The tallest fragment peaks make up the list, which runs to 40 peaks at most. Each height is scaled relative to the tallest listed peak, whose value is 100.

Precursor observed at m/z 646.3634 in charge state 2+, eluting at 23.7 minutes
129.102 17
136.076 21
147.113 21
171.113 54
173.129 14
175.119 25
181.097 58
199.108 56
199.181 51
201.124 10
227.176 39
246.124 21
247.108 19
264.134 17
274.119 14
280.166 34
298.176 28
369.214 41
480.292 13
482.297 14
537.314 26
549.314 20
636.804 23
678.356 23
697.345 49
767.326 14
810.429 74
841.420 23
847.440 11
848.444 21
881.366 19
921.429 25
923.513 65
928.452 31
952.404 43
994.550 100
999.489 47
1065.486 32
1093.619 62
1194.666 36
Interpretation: PTVALLC[Carbamidomethyl]GPHVK
Probability: 0.99
Other contenders: none close
Modified residues: carbamidomethylation on C7 | Monoisotopic mass: 1290.7118 Da | Precursor error: +0.3 ppm | Matched intensity: 66% | Bond coverage: 9 of 11 | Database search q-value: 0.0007 | Organism: Homo sapiens
Fragment ions: 147.11 y1 | 480.29 y4 | 537.31 y5 | 697.35 y6 | 810.43 y7 | 923.51 y8 | 994.55 y9 | 1093.62 y10 | 1194.67 y11 | 199.11 b2 | 298.18 b3 | 369.21 b4 | 482.30 b5 | 129.10 y1-18 | 181.10 b2-18 | 280.17 b3-18 | 171.11 a2 | 173.13 internal TV-28 | 199.18 internal LL-28 | 201.12 internal TV | 227.18 internal LL

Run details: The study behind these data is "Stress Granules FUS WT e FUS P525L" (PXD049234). Species: Homo sapiens. The sample: material: stress granule immunoprecipitate; genotype: FUS P525L; treatment: anti-GFP pull-down (GFP-G3BP1); stress: sodium arsenite 0.5 mM. Protease used: trypsin. Recorded with HCD fragmentation (instrument: Orbitrap Exploris 480).